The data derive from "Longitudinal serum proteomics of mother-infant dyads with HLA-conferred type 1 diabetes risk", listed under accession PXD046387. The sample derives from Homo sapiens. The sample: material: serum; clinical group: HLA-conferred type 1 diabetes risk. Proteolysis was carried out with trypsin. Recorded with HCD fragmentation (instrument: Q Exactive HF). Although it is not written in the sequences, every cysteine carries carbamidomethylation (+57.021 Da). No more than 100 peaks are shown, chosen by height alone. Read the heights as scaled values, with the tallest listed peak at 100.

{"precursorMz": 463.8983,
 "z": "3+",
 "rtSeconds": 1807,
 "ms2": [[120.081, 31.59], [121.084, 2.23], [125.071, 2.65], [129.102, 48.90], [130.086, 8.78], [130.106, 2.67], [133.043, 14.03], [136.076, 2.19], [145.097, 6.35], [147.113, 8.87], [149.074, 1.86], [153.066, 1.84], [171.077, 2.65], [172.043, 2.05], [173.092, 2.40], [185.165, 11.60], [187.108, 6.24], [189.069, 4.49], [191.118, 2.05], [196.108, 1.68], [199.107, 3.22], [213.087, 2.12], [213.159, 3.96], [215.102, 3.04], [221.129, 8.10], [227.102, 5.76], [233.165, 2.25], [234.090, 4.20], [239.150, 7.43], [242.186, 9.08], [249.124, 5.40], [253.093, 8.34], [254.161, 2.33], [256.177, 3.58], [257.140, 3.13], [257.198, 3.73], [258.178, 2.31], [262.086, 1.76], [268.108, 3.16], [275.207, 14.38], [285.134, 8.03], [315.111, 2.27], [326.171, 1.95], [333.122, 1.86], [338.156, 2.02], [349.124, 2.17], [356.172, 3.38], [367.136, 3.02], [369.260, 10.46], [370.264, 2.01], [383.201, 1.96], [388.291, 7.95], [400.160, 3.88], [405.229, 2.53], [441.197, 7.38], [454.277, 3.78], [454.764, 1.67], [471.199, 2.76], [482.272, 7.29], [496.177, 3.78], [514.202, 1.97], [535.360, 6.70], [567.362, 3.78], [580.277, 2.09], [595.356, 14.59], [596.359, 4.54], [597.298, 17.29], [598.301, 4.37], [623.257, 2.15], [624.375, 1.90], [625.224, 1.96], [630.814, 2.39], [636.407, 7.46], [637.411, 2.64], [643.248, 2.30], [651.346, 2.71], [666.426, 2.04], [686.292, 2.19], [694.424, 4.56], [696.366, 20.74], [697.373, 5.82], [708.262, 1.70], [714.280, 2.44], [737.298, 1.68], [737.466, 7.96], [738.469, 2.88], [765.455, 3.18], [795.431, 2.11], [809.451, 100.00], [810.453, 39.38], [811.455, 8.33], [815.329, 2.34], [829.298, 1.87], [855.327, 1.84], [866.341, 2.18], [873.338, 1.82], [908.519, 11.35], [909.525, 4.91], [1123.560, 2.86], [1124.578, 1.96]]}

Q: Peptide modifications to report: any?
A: No, nothing to report.

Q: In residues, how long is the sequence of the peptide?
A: A total of 12 residues.

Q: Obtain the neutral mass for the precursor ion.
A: The m/z less the proton mass (1.00728), all multiplied by 3, is 1388.673 Da.

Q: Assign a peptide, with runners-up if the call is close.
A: LVRPEVDVMCTA
Certainty: highly likely

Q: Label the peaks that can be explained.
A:
- 213.16: b2
- 369.26: b3
- 595.36: b5
- 694.42: b6
- 809.45: b7
- 405.23: b7^2+
- 908.52: b8
- 454.76: b8^2+
- 173.09: y2-18
- 333.12: y3-18
- 185.17: a2
- 567.36: a5
- 666.43: a6
- 326.17: internal-PEV
- 383.20: internal-RPE
- 441.20: internal-PEVD
- 482.27: internal-VRPE
- 133.04: Imm-C(cam)
- 370.26: b3 M+1
- 596.36: b5 M+1
- 810.45: b7 M+1
- 811.46: b7 M+2
- 909.53: b8 M+1

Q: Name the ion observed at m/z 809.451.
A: At m/z 809.451 the ion is b7, which denotes the first 7 residues (LVRPEVD), charge 1+.